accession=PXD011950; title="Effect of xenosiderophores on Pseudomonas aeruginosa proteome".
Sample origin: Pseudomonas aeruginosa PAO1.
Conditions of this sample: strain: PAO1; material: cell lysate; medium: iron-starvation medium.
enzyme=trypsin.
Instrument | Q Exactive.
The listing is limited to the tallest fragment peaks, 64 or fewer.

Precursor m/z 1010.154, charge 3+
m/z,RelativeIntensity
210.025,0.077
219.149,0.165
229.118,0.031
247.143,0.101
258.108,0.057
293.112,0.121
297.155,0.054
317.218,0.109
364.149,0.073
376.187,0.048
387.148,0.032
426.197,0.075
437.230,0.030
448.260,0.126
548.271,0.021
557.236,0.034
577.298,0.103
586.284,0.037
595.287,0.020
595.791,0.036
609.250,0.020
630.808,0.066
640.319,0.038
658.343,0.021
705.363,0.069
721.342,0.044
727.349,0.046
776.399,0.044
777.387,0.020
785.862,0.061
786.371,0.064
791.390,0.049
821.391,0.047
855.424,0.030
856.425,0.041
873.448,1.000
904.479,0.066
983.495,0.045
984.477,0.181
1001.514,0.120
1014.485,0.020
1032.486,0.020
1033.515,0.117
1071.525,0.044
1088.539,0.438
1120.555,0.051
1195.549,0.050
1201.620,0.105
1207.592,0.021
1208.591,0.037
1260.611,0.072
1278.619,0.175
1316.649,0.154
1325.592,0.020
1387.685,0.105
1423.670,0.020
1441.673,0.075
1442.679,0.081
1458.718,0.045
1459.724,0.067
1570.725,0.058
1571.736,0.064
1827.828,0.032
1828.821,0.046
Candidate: FVEATKDLESSAYEAADLSQPAQEMGLK
Estimated probability: 99%
Monoisotopic mass: 3027.4383 Da | Explained intensity: 93% | From protein: Periplasmic chaperone PpiD (ppiD, Q9I2T8) | Organism: Pseudomonas aeruginosa | Order taken from the database: F1-V2, A4-T5, K6-D7, G26-K28
Peak assignments: y3 317.218, y4 448.260, y5 577.298, y6 705.363, y7 776.399, y8 873.448, y8++ 437.230, y9 1001.514, y10 1088.539, y11 1201.620, y12 1316.649, y13 1387.685, y14 1458.718, b2 247.143, b3 376.187, b5 548.271, b7 791.390, b8 904.479, b9 1033.515, b10 1120.555, b11 1207.592, b12 1278.619, b13 1441.673, b13++ 721.342, b14 1570.725, b14++ 785.862, b15++ 821.391, b17 1827.828, b19++ 1014.485, y8-H2O 855.424, y8-NH3 856.425, y9-H2O 983.495, y9-NH3 984.477, y10-NH3 1071.525, b6-H2O 658.343, b11-H2O++ 595.287, b11-NH3++ 595.791, b12-H2O 1260.611, b12-H2O++ 630.808, b13-H2O 1423.670, a2 219.149, internal VE 229.118, internal QE 258.108, internal YE 293.112, internal QPA 297.155, internal AYE 364.149, internal EAAD 387.148, internal PAQE 426.197, internal PAQEM 557.236, b14++ isotope 786.371, b13 isotope 1442.679, y14 isotope 1459.724, b14 isotope 1571.736, b17 isotope 1828.821